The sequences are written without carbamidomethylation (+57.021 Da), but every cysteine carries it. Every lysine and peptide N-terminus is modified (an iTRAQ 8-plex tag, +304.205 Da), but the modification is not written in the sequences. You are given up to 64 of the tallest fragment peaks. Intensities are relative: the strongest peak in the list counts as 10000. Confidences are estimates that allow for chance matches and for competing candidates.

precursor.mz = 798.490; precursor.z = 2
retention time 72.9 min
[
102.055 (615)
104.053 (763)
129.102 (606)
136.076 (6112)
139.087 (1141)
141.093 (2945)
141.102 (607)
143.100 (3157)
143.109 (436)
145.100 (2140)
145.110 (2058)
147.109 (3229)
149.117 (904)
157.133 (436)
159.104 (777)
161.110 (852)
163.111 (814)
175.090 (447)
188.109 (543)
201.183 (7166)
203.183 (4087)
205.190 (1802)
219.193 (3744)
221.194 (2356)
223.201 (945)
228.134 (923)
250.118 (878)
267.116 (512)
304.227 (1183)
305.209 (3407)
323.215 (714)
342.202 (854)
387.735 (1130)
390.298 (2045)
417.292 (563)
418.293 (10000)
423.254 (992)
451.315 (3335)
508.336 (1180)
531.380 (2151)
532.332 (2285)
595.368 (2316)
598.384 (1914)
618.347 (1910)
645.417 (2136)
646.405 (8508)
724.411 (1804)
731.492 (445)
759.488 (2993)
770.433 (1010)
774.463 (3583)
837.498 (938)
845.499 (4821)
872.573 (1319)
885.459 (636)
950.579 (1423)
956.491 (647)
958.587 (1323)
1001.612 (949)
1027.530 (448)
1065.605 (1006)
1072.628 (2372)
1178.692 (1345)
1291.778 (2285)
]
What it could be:
1. ILDLIESGK - 0.99
Mods: only the fixed ones; Calculated monoisotopic mass: 1594.9755 Da; Share of listed intensity explained: 37%; From protein: Aldehyde dehydrogenase 1A1 (ALDH1A1, P00352); Protein positions: 354-362; Species: Homo sapiens; Order not shown by the fragments: none
Assigned peaks:
- 102.055: E immonium
- 305.209: cleaved tag
- 342.202: internal-LDL
- 390.298: a1
- 418.293: b1
- 451.315: y1
- 508.336: y2
- 531.380: b2
- 595.368: y3
- 646.405: b3
- 724.411: y4
- 731.492: a4
- 759.488: b4
- 837.498: y5
- 872.573: b5
- 950.579: y6
- 1001.612: b6
- 1065.605: y7
- 1178.692: y8

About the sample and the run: The sample was obtained from Homo sapiens. Recorded for this sample: material: uterosacral ligament connective tissue. Enzyme used for proteolysis: trypsin. What were the spectra measured on? Q Exactive.